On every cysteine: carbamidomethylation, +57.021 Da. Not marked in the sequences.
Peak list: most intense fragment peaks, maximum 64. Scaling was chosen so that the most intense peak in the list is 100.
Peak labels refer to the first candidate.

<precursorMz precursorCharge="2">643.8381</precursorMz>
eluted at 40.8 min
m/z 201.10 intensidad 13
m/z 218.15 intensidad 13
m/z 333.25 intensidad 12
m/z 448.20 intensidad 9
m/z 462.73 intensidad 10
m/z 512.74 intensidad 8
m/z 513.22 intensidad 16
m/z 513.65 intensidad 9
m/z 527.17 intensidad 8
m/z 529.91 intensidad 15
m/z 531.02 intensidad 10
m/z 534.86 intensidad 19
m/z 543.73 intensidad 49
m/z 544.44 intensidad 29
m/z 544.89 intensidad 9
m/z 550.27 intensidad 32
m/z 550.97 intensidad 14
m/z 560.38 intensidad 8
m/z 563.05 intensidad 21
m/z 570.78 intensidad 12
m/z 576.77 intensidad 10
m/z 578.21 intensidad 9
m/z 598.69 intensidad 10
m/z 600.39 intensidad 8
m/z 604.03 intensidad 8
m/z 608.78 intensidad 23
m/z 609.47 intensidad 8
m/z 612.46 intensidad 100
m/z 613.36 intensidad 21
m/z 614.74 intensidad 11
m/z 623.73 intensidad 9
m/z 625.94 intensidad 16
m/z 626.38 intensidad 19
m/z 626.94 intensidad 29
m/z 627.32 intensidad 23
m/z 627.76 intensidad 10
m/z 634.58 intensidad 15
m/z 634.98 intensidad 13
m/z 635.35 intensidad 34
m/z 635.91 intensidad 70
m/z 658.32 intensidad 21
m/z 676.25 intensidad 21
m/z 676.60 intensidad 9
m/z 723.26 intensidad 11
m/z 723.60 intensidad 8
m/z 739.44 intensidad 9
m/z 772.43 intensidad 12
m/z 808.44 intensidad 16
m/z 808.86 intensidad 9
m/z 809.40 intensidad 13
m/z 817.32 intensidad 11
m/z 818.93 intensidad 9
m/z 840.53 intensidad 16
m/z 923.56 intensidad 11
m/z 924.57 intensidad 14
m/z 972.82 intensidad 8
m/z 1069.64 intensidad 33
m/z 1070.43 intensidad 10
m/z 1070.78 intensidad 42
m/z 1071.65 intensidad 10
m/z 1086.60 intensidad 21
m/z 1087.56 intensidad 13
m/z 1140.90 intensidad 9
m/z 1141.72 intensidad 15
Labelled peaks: 218.15 -> y2 +AK, 333.25 -> y3 +D, 560.38 -> y5 +VK, 923.56 -> y8 +DFT, 1086.60 -> y9 +Y, 543.73 -> y9(2+), 600.39 -> y10(2+) +L, 201.10 -> b2 +SL, 626.38 -> b5 +YDF, 1069.64 -> b9, 808.44 -> y7 or b7-H2O, 634.98 -> parent-H2O(2+), 1087.56 -> y9 isotope
Assignment: SLYDFTVKDAK (firm)
Monoisotopic mass: 1285.6554 Da
Error: +4.8 ppm
Intensity explained: 21%
Cleavages seen: 7 of 10
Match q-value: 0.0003

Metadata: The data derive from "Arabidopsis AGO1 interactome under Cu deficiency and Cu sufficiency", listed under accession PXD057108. The sample is from Arabidopsis thaliana. Sample conditions: strain: Col-0; material: seedlings; time: 12 days growth; extract: Strep-Tactin affinity purification of TST-AGO1 complexes. Digestion protease: trypsin. Data were collected with CID fragmentation on Orbitrap Fusion. The fragment scans are low resolution (about ±0.5 m/z).